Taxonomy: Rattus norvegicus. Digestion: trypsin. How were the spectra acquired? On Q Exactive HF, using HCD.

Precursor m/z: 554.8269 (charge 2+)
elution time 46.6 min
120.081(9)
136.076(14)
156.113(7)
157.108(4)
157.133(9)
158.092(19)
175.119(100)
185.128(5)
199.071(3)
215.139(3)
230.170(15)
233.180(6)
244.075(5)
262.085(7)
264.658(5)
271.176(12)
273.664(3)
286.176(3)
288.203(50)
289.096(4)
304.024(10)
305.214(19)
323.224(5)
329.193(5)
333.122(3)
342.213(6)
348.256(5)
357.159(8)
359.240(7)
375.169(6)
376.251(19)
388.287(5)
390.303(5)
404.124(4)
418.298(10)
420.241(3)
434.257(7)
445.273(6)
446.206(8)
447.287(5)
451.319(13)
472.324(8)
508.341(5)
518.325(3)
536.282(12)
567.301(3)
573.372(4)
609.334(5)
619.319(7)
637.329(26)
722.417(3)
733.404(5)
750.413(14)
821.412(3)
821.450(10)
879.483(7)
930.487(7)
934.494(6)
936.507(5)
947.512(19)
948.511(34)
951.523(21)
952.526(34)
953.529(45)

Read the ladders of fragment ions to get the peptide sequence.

The uncharged mass of the precursor at m/z 554.8269 (2+) is 1107.639 Da.

y ladder as read from the C-terminus, with water plus a proton (19.018) as the base:
y1 175.119: +156.101 = R
y2 288.203: +113.084 = L/I
y3 359.240: +71.037 = A
y4 472.324: +113.084 = L/I
y5 573.372: +101.048 = T
y6 733.404: +160.032 = C(+57.02)
Last y ion to MH+: 375.24 = A with the terminal +304.21

In the b series, reading runs from the N-terminus and begins at a proton (1.007):
b1 376.251: +375.244 = A with the terminal +304.21
b2 536.282: +160.031 = C(+57.02)
b3 637.329: +101.047 = T
b4 750.413: +113.084 = L/I
b5 821.450: +71.037 = A
End of the b ladder to MH+ - H2O: 269.19 = a gap (could be L/I + R, in either order)

The spectrum matches (tmtpro)-AC(cam)TIAIR, whose calculated mass is 1107.640 Da. The masses do not tell L from I, so that choice is not read from the ladders.

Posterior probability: 0.99
Labelled peaks:
175.119  y1 +R
288.203  y2 +I
359.240  y3 +A
472.324  y4 +I
573.372  y5 +T
733.404  y6 +C(cam)
376.251  b1 +(tmtpro)-A
536.282  b2 +C(cam)
637.329  b3 +T
750.413  b4 +I
821.450  b5 +A
157.108  y1-H2O
158.092  y1-NH3
271.176  y2-NH3
342.213  y3-NH3
619.319  b3-H2O
348.256  a1
609.334  a3
722.417  a4
157.133  int IA-CO
185.128  int IA
215.139  int TI
244.075  int C(cam)T-H2O
262.085  int C(cam)T
286.176  int TIA
357.159  int C(cam)TI-H2O
375.169  int C(cam)TI
446.206  int C(cam)TIA
305.214  intact tag